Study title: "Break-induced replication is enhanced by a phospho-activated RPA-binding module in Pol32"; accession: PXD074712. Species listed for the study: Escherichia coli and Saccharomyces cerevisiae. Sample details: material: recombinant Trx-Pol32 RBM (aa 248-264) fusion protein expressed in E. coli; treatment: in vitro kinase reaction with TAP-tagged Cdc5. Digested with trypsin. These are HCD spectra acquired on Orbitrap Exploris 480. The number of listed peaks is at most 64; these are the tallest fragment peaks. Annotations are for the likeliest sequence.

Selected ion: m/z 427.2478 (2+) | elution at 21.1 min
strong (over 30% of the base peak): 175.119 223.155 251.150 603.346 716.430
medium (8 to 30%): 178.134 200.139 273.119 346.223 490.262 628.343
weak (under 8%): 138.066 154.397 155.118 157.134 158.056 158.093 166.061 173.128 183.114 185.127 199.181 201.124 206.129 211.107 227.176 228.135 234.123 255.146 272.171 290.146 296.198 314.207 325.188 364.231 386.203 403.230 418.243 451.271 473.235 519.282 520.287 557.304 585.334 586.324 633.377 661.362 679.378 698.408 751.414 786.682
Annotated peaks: y1 (175.119); y2 (290.146); y3 (403.230); y4 (490.262); y5 (603.346); y6 (716.430); b2 (251.150); b3 (364.231); b4 (451.271); b6 (679.378); y1-NH3 (158.093); y2-NH3 (273.119); y3-NH3 (386.203); y4-NH3 (473.235); y5-H2O (585.334); y5-NH3 (586.324); b3-H2O (346.223); b6-H2O (661.362); a2 (223.155); precursor-H2O^2+ (418.243); internal IS-CO (173.128); internal IS-H2O (183.114); internal LI-CO (199.181); internal IS (201.124); internal LI (227.176); internal LIS-H2O (296.198); internal LIS (314.207)
Match: HLISIDR, 0.99
Calculated mass: 852.4818 Da
Mass error: -0.8 ppm
Intensity explained: 81%
Bond coverage: 6 of 6
Protein match: NADH-quinone oxidoreductase subunit C/D (nuoC, Q8XCW9)